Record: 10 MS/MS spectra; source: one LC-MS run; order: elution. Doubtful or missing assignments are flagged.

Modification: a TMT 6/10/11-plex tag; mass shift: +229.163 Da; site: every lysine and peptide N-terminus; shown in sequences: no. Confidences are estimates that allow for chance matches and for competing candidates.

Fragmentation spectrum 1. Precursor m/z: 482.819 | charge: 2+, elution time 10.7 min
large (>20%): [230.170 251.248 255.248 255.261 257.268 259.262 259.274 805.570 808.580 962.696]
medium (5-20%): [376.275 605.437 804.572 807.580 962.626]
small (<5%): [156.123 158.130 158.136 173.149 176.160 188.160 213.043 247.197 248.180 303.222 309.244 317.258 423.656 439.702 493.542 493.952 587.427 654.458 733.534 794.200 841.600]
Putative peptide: unassigned

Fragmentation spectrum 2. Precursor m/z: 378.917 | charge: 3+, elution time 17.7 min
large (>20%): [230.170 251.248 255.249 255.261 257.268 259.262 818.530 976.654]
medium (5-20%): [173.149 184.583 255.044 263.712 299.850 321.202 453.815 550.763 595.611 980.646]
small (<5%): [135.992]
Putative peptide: unassigned

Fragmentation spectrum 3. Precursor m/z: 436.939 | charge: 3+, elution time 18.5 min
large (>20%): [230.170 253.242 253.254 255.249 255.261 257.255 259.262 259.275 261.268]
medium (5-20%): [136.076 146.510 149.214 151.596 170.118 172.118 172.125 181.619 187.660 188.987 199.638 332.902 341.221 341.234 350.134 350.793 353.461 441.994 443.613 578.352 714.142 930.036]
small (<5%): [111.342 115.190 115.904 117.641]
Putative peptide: unknown

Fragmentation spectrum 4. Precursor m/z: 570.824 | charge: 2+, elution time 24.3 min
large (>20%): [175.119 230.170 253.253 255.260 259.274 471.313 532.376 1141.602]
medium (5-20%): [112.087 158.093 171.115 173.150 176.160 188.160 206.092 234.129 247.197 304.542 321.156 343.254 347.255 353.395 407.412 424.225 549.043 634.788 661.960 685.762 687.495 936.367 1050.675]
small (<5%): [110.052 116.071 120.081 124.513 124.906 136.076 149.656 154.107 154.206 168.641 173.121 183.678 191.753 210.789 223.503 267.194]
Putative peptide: unassigned

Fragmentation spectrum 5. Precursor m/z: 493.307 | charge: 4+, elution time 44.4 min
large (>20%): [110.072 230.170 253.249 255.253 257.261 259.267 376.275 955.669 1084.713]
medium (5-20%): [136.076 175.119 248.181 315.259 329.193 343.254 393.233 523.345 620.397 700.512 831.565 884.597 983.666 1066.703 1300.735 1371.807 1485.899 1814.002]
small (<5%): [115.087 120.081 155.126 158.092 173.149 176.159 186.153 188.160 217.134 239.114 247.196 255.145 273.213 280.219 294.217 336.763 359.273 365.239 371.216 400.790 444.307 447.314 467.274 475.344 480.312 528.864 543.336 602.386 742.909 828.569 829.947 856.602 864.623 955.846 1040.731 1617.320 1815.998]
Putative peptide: IKPSVTHEPFK
Reliability: 99%
Theoretical neutral mass: 1969.1969 Da | Species: Pisum sativum
Peaks accounted for: 110.072 imm(H), 120.081 imm(F), 230.170 tag ion, 315.259 a1+, 343.254 b1+, 376.275 y1+, 523.345 y2+, 602.386 b7-H2O++, 620.397 y3+, 700.512 b2+, 856.602 a4+, 884.597 b4+, 955.669 a5+, 983.666 b5+, 1066.703 b6-H2O+, 1084.713 b6+

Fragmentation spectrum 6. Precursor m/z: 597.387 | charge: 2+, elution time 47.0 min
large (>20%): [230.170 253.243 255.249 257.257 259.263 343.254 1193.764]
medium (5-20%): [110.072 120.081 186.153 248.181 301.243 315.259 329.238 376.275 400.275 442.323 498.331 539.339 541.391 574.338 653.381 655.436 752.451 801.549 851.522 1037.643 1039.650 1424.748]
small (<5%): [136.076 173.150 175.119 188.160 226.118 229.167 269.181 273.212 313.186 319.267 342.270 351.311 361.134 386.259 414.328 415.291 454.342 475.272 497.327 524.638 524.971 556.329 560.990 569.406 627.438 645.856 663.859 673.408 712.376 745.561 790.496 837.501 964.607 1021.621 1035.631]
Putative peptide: no reliable match

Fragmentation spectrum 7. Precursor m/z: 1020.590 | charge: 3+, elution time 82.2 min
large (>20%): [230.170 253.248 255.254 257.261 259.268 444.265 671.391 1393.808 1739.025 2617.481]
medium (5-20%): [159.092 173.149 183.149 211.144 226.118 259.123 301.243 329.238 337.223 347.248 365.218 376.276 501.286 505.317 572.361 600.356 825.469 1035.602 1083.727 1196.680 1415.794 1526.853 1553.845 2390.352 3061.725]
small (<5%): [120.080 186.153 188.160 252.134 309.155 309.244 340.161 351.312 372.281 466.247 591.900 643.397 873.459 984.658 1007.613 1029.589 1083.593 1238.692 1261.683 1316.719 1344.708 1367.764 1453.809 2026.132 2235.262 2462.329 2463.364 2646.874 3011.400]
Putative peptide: unassigned

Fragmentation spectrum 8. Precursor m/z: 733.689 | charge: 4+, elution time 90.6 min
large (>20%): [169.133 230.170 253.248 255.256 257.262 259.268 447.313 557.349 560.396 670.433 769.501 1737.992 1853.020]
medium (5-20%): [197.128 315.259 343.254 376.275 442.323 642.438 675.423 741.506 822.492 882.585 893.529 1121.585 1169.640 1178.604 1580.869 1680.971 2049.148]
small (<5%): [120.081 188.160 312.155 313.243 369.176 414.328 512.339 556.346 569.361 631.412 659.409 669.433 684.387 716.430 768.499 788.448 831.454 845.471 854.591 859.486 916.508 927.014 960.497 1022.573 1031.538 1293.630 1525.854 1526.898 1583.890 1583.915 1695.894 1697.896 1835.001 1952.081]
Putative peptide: no reliable match

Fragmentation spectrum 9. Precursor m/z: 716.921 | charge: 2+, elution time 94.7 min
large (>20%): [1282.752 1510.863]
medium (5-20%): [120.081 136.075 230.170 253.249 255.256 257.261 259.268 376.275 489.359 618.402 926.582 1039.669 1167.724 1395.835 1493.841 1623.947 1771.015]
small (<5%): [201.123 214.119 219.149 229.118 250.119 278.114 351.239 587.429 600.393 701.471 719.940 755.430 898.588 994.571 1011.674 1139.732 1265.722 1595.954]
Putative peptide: no reliable match

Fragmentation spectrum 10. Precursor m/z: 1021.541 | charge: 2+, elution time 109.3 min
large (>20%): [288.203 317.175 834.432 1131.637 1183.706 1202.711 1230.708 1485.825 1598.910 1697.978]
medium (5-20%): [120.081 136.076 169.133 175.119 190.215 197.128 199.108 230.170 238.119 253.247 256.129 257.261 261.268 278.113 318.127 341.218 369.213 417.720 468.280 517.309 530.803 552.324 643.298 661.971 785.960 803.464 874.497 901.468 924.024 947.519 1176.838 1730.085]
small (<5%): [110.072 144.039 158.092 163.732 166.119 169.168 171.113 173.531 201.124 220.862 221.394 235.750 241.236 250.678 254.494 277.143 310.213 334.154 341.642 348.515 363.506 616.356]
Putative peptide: unknown
Some peaks fit a peptide that may have been co-isolated: FREGDIIAVPTGIVFWMYNDQDTPVIAVSLTDIR [z=4] - 175.119 y1+, 288.203 y2+, 803.464 y7+, 834.432 b5+, 874.497 y8+, 947.519 b6+, 1131.637 b8+, 1183.706 y11+, 1230.708 b9+, 1485.825 b12+, 1598.910 b13+, 1697.978 b14+

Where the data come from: organism=Lathyrus oleraceus subsp. oleraceus. The sample: material: seed protein isolate. The peptides result from digestion with trypsin. Which instrument? Q Exactive.